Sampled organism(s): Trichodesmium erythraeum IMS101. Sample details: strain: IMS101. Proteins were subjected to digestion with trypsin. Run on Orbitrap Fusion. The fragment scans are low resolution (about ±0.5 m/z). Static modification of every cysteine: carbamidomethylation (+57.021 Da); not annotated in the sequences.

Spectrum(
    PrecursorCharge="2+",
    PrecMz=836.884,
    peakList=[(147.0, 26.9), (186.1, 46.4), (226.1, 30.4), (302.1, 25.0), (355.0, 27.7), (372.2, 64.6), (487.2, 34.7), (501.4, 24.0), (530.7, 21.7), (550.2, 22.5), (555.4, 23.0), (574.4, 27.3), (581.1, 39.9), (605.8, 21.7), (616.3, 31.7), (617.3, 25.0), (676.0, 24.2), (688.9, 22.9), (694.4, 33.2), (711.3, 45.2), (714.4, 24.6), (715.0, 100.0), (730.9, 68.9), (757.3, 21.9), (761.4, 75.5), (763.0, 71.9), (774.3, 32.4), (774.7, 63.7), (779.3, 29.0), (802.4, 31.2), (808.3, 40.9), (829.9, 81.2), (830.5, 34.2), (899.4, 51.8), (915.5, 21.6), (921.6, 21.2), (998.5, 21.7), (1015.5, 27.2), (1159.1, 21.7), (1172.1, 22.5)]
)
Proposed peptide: ANVNEMVNNAEDPQK
How sure: 90%
PTMs: none | Elemental formula: C67H109N21O27S | Matched intensity: 15% | Bonds covered: 6 of 14 | Protein: Phage shock protein A, PspA (Tery_4081, Q10XD4) | Taxon: Trichodesmium erythraeum | Order not fixed by the main ion series: A1-N2, V3-V7, N8-A10, P13-Q14
Marked peaks: 147.0: y1, 186.1: b2, 372.2: y3, 487.2: y4, 616.3: y5, 915.5: y8